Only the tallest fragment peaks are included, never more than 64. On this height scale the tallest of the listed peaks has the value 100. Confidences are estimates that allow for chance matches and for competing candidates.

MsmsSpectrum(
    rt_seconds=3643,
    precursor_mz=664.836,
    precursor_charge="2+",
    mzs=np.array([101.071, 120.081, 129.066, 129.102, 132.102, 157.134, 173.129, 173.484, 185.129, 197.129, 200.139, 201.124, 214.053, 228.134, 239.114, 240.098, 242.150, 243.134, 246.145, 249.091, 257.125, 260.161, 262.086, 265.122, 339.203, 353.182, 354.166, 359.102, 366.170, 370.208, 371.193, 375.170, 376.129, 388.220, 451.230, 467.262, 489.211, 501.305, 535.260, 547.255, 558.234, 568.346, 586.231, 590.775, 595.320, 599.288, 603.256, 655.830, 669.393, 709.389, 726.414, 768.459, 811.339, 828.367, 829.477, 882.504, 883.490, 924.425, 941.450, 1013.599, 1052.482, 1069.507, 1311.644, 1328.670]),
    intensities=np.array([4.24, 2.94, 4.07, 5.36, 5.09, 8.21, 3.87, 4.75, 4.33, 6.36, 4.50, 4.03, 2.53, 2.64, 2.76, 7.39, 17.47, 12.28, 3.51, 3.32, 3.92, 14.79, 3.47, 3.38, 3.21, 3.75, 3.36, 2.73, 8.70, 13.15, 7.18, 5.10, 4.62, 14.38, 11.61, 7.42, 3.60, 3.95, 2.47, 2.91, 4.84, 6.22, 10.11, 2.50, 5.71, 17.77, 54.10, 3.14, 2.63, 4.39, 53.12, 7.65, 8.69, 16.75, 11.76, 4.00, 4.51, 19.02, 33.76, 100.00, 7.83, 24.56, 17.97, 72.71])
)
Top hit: NLM[+15.9949]NNPQIQQL (very high)
Calculated mass: 1327.6554 Da
Intensity explained: 61%
Bonds covered: 8 of 10
Protein: Small glutamine-rich tetratricopeptide repeat-containing protein alpha (SGTA, O43765)
Residues: 236-246
Protein's organism: Homo sapiens
Observed mass: 1327.657 Da
Fragment annotation:
| m/z | ion |
|---|---|
| 101.071 | Imm-Q |
| 132.102 | y1 |
| 200.139 | a2 |
| 228.134 | b2 |
| 242.150 | y2-H2O |
| 243.134 | y2-NH3 |
| 257.125 | internal-QQ |
| 260.161 | y2 |
| 262.086 | internal-M[+15.9949]N |
| 339.203 | internal-PQI |
| 370.208 | y3-H2O |
| 371.193 | y3-NH3 |
| 375.170 | b3 |
| 376.129 | internal-M[+15.9949]NN |
| 388.220 | y3 |
| 467.262 | internal-PQIQ |
| 489.211 | b4 |
| 501.305 | y4 |
| 586.231 | b5-NH3 |
| 595.320 | internal-PQIQQ |
| 603.256 | b5 |
| 655.830 | prec-H2O++ |
| 709.389 | y6-NH3 |
| 726.414 | y6 |
| 811.339 | b7-NH3 |
| 828.367 | b7 |
| 924.425 | b8-NH3 |
| 941.450 | b8 |
| 1052.482 | b9-NH3 |
| 1069.507 | b9 |
| 1328.670 | prec |

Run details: organism=Homo sapiens. Sample details: run type: fraction series; strain: SK-N-MC expressing HLA-A*02:01; material: cells; health: Ewing sarcoma; treatment: untreated; extract: HLA class I peptides (bb7.2 immunoprecipitation); fraction: 1. Digestion: none; peptides measured without protease treatment. For these measurements the instrument was Orbitrap Fusion.